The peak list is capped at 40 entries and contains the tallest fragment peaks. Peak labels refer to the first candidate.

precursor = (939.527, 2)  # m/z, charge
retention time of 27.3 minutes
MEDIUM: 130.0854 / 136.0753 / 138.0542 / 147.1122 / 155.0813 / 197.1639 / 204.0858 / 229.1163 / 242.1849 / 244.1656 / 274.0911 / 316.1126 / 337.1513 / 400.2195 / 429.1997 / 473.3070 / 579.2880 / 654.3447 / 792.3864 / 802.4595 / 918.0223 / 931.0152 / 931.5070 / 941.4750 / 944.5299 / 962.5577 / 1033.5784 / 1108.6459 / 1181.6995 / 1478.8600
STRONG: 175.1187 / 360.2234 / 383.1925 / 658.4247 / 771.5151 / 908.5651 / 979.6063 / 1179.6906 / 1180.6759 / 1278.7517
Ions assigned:
m/z 130.0854: y1-NH3+
m/z 147.1122: y1+
m/z 229.1163: int. LD
m/z 242.1849: int. KL
m/z 316.1126: int. DEA
m/z 360.2234: y3+
m/z 383.1925: b3-NH3+
m/z 400.2195: b3+
m/z 429.1997: int. LDEA
m/z 473.3070: y4+
m/z 658.4247: y6+
m/z 771.5151: y7+
m/z 908.5651: y8+
m/z 931.0152: precursor-NH3++
m/z 979.6063: y9+
m/z 1108.6459: y10+
m/z 1179.6906: y11+
m/z 1278.7517: y12+
Ranked matches:
1. [Carbamyl]-KLDEAVAEAHLGKLNVK: firm, 99%
Mods: carbamylation on the N-terminus; Matched intensity: 59%; From protein: Adenosylhomocysteinase (AHCY, P23526); Location: 389-405; Taxon: Homo sapiens; Measured neutral mass: 1877.039 Da; Stretches of unproven order: K1-D3, E4-A5, G12-K13, N15-V16

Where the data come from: Origin (species): Homo sapiens. Conditions of this sample: material: lung tissue; clinical group: lung squamous cell carcinoma tumor; method: label-free LC-MS/MS, Q Exactive, basic reversed-phase fractionation; fraction: bRPLC fraction 09. The digestion used trypsin. Fragment ions were generated by HCD.